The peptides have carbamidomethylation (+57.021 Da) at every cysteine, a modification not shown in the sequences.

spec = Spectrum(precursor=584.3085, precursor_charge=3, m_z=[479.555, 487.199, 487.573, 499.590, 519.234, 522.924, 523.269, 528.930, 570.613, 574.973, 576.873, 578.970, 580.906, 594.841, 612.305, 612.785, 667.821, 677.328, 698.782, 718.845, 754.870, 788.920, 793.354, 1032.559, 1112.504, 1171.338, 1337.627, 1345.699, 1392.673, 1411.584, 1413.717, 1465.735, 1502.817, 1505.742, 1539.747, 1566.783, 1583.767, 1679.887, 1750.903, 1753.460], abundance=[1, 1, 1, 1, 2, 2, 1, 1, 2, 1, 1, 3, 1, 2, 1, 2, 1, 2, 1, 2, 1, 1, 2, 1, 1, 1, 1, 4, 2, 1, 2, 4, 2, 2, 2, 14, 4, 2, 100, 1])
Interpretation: AITIAGIPQSIIECVK with a calcium ion in place of two protons (+37.947 Da); the site is not settled - 35%; or HQKQLERAQLENEK - 20%
More than one peptide fits the precursor and some of the fragments.
Assignments for the first candidate: y13 1465.735, y14 1566.783, b13 1345.699, b14 1505.742, y12-H2O++ 667.821, prec 1750.903

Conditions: The material is from Homo sapiens. Recorded for this sample: strain: Caco-2; material: cells. Proteins were cut into peptides with trypsin. Data acquired on Q Exactive. Fragments with a clear isotope pattern were recalculated as singly charged ions.